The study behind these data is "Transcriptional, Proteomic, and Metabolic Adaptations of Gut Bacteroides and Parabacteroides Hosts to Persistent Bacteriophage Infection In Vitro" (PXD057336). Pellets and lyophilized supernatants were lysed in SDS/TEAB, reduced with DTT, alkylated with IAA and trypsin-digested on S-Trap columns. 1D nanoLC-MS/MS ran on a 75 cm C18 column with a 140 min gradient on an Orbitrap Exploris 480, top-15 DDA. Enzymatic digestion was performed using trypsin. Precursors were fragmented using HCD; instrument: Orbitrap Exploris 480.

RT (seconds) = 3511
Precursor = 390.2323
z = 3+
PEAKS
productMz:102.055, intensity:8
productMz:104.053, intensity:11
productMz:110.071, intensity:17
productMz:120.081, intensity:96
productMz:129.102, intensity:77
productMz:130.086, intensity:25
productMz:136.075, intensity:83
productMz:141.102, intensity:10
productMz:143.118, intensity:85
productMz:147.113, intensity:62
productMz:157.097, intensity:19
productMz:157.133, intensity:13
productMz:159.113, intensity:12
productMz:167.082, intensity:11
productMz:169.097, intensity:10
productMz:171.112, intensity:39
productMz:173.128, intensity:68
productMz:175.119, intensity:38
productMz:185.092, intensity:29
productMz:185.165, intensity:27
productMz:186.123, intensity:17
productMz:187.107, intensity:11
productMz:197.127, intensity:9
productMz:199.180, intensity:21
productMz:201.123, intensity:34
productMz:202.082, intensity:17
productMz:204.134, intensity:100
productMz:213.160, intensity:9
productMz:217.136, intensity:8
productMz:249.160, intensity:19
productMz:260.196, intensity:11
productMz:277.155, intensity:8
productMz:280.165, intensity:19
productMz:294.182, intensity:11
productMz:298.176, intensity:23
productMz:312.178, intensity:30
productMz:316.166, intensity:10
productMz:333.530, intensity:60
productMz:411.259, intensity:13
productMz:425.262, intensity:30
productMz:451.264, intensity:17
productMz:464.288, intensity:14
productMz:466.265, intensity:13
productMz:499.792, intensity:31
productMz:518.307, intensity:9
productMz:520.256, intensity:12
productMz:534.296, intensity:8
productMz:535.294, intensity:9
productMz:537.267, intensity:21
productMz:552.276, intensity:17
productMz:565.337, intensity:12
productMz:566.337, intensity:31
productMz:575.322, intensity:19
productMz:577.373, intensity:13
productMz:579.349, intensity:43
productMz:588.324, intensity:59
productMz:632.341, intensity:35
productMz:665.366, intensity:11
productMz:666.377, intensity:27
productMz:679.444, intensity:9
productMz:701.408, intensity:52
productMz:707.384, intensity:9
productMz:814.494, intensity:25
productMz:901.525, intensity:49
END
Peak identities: y1 (175.119); y2 (312.178); y3 (425.262); y4 (588.324); y5 (701.408); y6 (814.494); y7 (901.525); y7^2 (451.264); y8^2 (499.792); y8^3 (333.530); b2 (171.112); a2 (143.118); internal PSL-H2O (280.165); internal PSL (298.176); internal PSLL (411.259); immonium H (110.071); immonium Y (136.075)
Candidate peptides: {"VAPSLLYIHR": "99%"}
Molecular formula: C55H89N15O13
Calculated mass: 1167.6764 Da
Matched intensity: 38%
Bond coverage: 8 of 9
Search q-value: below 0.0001
Order not fixed by the main ion series: V1-A2